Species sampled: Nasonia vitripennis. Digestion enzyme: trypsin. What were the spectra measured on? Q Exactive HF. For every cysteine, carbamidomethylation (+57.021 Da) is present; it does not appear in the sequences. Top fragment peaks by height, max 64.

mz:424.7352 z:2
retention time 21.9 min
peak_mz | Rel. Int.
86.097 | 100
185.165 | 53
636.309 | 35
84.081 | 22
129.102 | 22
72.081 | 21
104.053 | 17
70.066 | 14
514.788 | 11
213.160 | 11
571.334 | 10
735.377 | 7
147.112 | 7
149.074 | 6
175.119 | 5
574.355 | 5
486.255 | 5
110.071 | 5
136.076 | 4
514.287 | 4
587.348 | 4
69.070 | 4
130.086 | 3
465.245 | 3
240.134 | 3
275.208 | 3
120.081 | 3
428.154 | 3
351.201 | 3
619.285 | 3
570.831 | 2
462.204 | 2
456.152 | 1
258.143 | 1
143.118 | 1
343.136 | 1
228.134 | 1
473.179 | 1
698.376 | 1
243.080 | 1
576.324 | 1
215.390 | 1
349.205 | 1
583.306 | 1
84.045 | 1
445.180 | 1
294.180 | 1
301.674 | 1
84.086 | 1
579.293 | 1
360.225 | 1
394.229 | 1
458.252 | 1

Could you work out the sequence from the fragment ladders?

For the precursor at m/z 424.7352 in charge state 2+, the neutral mass is 847.456 Da.

y series from the C-terminal end, starting value H2O + H+ (19.018):
y1 147.112: +128.094 = K
y2 294.180: +147.068 = F
y3 351.201: +57.021 = G
y4 465.245: +114.044 = N
y5 579.293: +114.048 = N
y6 636.309: +57.016 = G
y7 735.377: +99.068 = V
What is left from the last y ion to MH+: 113.09 = L/I

Peptide matched to the spectrum: IVGNNGFK, computed mass 847.455 Da. Note that the steps do not separate L from I.

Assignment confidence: confident
Labelled peaks:
86.097 immonium L/I
185.165 a2
636.309 y6
84.081 immonium K-NH3
129.102 y1-H2O
72.081 immonium V
213.160 b2
735.377 y7
147.112 y1
130.086 y1-NH3
465.245 y4
120.081 immonium F
351.201 y3
619.285 y6-NH3
343.136 int GNNG
294.180 y2
579.293 y5